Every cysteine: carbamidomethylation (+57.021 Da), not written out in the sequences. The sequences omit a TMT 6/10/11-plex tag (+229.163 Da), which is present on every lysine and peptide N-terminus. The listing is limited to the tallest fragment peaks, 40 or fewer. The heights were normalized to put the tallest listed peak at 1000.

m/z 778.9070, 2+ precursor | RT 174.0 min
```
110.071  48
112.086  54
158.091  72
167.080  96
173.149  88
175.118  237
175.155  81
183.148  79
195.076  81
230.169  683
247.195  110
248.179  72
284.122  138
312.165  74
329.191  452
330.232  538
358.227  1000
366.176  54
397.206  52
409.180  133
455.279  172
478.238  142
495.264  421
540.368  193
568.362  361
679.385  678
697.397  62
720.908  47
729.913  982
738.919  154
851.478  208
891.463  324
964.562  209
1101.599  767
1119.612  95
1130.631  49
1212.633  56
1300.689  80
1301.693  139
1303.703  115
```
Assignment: QPIPDALPS[Phospho]PGR
Probability: 0.99
Other contenders: none
PTMs: phosphorylation on S9
Formula: C63[13C]4H111N17[15N]O22P
Mass error: +2.1 ppm
Bond coverage: 7 of 11
Taxon: Chlamydomonas reinhardtii
Measured neutral mass: 1555.799 Da
Interpreted peaks:
```
110.071  48 (unknown)
112.086  54 (R-NH3 immonium)
158.091  72 (y1-NH3)
167.080  96 (unknown)
173.149  88 (unknown)
175.118  237 (y1)
175.155  81 (unknown)
183.148  79 (unknown)
195.076  81 (unknown)
230.169  683 (whole tag)
247.195  110 (unknown)
248.179  72 (unknown)
284.122  138 (internal PDA)
312.165  74 (y3-NH3)
329.191  452 (y3)
330.232  538 (a1)
358.227  1000 (b1)
366.176  54 (unknown)
397.206  52 (internal IPDA)
409.180  133 (unknown)
455.279  172 (b2)
478.238  142 (unknown)
495.264  421 (y5-H3PO4)
540.368  193 (a3)
568.362  361 (b3)
679.385  678 (y7-H3PO4)
697.397  62 (unknown)
720.908  47 (unknown)
729.913  982 (precursor-H3PO4(2+))
738.919  154 (unknown)
851.478  208 (b6)
891.463  324 (y9-H3PO4)
964.562  209 (b7)
1101.599  767 (y11-H3PO4)
1119.612  95 (unknown)
1130.631  49 (b9-H3PO4)
1212.633  56 (unknown)
1300.689  80 (unknown)
1301.693  139 (unknown)
1303.703  115 (unknown)
```

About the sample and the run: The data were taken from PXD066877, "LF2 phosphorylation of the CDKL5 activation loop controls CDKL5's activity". The biological source of the sample is Chlamydomonas reinhardtii. Experimental condition: method: TMT 6-plex, Q Exactive Plus. Protein cleavage by trypsin. MS2 fragmentation method: HCD.